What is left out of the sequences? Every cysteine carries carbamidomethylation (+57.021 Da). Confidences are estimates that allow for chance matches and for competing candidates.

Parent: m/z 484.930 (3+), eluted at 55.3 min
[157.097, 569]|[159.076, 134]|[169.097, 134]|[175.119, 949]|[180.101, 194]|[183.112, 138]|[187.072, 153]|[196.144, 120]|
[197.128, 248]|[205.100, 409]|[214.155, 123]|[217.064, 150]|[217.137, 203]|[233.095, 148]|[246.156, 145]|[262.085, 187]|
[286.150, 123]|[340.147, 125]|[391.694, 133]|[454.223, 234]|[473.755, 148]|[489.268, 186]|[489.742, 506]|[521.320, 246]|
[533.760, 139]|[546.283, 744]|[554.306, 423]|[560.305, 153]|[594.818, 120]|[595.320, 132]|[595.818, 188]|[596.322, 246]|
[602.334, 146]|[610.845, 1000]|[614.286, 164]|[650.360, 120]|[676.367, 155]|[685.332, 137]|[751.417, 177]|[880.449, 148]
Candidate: TMINVHERPLSR
Probability: 0.90
Modifications: none
Formula: C61H105N21O18S
Calculated monoisotopic mass: 1451.7667 Da
Explained intensity: 35%
Backbone bonds with an ion: 5 of 11
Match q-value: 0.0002
Protein's organism: Ruegeria pomeroyi
Measured neutral mass: 1451.768 Da
Assignments: 610.845 [y10++] | 175.119 [y1] | 554.306 [y9++] | 205.100 [a2] | 596.322 [b10++] | 676.367 [y11++] | 233.095 [b2] | 602.334 [y10-NH3++]

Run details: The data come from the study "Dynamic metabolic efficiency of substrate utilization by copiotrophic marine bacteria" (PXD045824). Species listed for the study: Alteromonas macleodii and Ruegeria pomeroyi DSS-3. Experimental condition: strain: DSS-3; material: cells; medium: acetate. The proteins were cleaved with trypsin. The measurements were made on Orbitrap Fusion.